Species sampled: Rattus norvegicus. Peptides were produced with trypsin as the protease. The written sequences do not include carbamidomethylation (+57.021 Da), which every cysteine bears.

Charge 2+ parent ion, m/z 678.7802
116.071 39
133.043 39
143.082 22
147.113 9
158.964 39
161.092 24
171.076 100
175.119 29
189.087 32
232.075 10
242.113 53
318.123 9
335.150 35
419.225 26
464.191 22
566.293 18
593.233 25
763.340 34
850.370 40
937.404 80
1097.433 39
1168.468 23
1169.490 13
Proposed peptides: {"STACSSGLEECR": 0.99}
Mods: only the fixed ones | Formula: C50H85N17O23S2 | Error: +0.9 ppm | Intensity explained: 78% | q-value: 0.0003 | Taxon: Rattus norvegicus | Observed mass: 1355.546 Da | Cleavage: one end was not made by the enzyme | Stretches of unproven order: S1-T2, G7-L8
Labelled peaks:
116.071 39 unknown
133.043 39 imm(C(cam))
143.082 22 unknown
147.113 9 unknown
158.964 39 unknown
161.092 24 a2
171.076 100 b2-H2O
175.119 29 y1
189.087 32 b2
232.075 10 internal AC
242.113 53 b3-H2O
318.123 9 y2-NH3
335.150 35 y2
419.225 26 unknown
464.191 22 y3
566.293 18 unknown
593.233 25 y4
763.340 34 y6
850.370 40 y7
937.404 80 y8
1097.433 39 y9
1168.468 23 y10
1169.490 13 unknown